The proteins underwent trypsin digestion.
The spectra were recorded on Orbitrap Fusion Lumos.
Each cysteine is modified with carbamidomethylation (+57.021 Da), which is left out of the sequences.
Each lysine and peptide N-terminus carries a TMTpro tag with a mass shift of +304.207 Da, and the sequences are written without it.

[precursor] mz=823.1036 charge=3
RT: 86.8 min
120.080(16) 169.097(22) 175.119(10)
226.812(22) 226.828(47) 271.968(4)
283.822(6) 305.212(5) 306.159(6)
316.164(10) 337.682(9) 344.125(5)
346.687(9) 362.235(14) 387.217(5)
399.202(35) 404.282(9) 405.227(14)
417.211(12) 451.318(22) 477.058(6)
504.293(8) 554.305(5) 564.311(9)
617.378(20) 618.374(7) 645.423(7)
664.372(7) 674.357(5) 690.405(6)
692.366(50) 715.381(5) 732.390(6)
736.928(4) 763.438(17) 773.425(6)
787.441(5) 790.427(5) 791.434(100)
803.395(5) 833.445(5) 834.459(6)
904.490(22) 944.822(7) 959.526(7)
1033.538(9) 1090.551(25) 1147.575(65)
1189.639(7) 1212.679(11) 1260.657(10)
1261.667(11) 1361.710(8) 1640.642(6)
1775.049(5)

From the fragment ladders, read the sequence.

The 3+ precursor at m/z 823.1036 corresponds to a neutral mass of 2466.289 Da.

y series from the C-terminal end, starting value H2O + H+ (19.018):
y1 175.119: +156.101 = R
y2 306.159: +131.040 = M
y3 405.227: +99.068 = V
y4 504.293: +99.066 = V
y5 617.378: +113.085 = L/I
y7 833.445: +216.067 = a gap consistent with D + T, or E + S
y8 904.490: +71.045 = A
y9 1033.538: +129.048 = E
y10 1090.551: +57.013 = G
y11 1147.575: +57.024 = G
y12 1260.657: +113.082 = L/I
y13 1361.710: +101.053 = T
Gap between the last y ion and the whole peptide (MH+): 1105.59 = an unassigned stretch

The b-ion series, read from the N-terminus, with a start of 1.007 (one proton):
b1 362.235: +361.228 = G with the terminal +304.21
b(n) 564.311: +202.076 = a gap consistent with A + M, or D + S, or T + T
b(n) 692.366: +128.055 = Q
b(n) 791.434: +99.068 = V
b(n) 959.526: +168.092 = a gap consistent with A + P

Given the precursor mass, the b ion at 959.526 and the y ion at 1361.710 break bonds that are 147.07 apart: F

These singly charged ions give only part of the sequence: G{202.076}QV{168.092}FTLGGEA{216.067}LVVMR. L = Leu or Ile.

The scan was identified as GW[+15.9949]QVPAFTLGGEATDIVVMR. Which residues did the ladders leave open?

202.076 Da is W[+15.9949], whose residues add up to 202.074.
168.092 Da is PA, whose residues add up to 168.090.
216.067 Da is TD, whose residues add up to 216.075.
The whole peptide comes to 2466.290 Da, against 2466.289 measured.

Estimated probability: 0.90
Assigned peaks:
175.119 y1
306.159 y2
405.227 y3
504.293 y4
617.378 y5
833.445 y7
904.490 y8
1033.538 y9
1090.551 y10
1147.575 y11
1260.657 y12
1361.710 y13
362.235 b1
564.311 b2
692.366 b3
791.434 b4
959.526 b6
387.217 y3-H2O
715.381 y6-NH3
674.357 b3-H2O
773.425 b4-H2O
1189.639 b8-H2O
664.372 a3
763.438 a4
169.097 internal-PA
316.164 internal-PAF
417.211 internal-PAFT
120.080 imm F
305.212 whole tag
1261.667 y12 M+1